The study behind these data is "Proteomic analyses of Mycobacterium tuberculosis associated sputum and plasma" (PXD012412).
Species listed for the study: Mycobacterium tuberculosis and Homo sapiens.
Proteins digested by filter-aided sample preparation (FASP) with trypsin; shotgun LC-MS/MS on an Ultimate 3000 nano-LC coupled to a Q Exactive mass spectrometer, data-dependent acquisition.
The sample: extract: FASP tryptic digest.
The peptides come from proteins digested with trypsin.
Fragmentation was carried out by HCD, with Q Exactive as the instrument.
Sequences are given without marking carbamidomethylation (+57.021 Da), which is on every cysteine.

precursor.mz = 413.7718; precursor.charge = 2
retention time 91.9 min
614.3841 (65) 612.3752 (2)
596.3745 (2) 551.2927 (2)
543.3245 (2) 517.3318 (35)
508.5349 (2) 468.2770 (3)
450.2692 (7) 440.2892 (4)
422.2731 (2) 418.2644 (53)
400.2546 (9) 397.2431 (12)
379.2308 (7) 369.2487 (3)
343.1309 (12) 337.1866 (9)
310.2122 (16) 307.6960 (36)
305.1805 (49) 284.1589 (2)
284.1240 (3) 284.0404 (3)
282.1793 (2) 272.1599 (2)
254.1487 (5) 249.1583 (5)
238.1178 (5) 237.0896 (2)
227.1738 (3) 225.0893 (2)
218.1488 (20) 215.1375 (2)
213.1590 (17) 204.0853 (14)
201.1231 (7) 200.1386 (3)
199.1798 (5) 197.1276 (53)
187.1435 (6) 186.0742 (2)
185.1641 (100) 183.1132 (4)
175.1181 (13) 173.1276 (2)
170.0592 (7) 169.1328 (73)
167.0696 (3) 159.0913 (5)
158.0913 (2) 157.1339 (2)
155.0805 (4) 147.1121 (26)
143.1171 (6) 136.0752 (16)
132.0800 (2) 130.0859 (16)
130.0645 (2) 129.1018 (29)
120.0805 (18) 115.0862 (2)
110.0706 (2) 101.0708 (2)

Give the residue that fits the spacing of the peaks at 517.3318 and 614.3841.
The gap comes to 97.0523. The residue that fits is proline (P), residue mass 97.0528.

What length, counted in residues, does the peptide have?
8 residues.

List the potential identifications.
LVPVLSAK, confident

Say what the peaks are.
{"y1-H2O": 129.10, "y1-NH3": 130.09, "y1": 147.11, "int VP-CO": 169.13, "a2": 185.16, "int VP": 197.13, "y2-H2O": 200.14, "y2-NH3": 201.12, "b2": 213.16, "y2": 218.15, "int LSA-H2O": 254.15, "int LSA": 272.16, "y3": 305.18, "y6++": 307.70, "b3": 310.21, "int PVLS": 397.24, "y4-H2O": 400.25, "y4": 418.26, "int PVLSA": 468.28, "y5": 517.33, "y6-H2O": 596.37, "y6": 614.38}

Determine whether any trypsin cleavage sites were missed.
None.

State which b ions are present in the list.
b2 and b3.

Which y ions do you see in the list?
y1, y2, y3, y4, y5 and y6.